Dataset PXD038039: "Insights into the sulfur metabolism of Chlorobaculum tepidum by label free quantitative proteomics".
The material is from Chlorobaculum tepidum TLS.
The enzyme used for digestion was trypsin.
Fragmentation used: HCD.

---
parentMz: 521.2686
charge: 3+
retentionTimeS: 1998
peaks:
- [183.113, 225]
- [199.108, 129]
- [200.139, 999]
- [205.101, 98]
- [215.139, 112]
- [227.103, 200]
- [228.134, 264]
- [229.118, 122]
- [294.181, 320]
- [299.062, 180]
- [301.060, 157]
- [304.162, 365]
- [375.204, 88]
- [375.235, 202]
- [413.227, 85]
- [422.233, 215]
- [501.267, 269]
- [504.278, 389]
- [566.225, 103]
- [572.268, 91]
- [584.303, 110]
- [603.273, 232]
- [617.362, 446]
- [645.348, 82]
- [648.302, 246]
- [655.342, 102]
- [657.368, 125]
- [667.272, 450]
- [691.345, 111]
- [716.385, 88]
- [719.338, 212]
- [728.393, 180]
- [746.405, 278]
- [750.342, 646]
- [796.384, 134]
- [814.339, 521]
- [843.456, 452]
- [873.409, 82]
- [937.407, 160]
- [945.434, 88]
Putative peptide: KIDSGM(ox)APEIEISR
Est. probability: 0.99
Mods: oxidation on M6
Elemental formula: C65H112N18O24S
Monoisotopic mass: 1560.7818 Da
Precursor error: +1.4 ppm
Explained intensity: 36%
Bond coverage: 7 of 13
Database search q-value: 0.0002
From protein: Maltokinase (treS, Q8KAR7)
Position in protein: 756-769
Organism: Chlorobaculum tepidum
Measured neutral mass: 1560.784 Da
Explained peaks: y3 = 375.235, y7-H2O++ = 413.227, y7++ = 422.233, b5 = 501.267, y4 = 504.278, b6-CH4SO = 584.303, y5 = 617.362, b6 = 648.302, b7-CH4SO = 655.342, a7 = 691.345, b7 = 719.338, y6-H2O = 728.393, y6 = 746.405, y7 = 843.456, b9 = 945.434
Likely also present: NLFTM(ox)DER [z=2] - b2 = 228.134, y2 = 304.162, b3 = 375.204, y4 = 566.225, y5 = 667.272, y6 = 814.339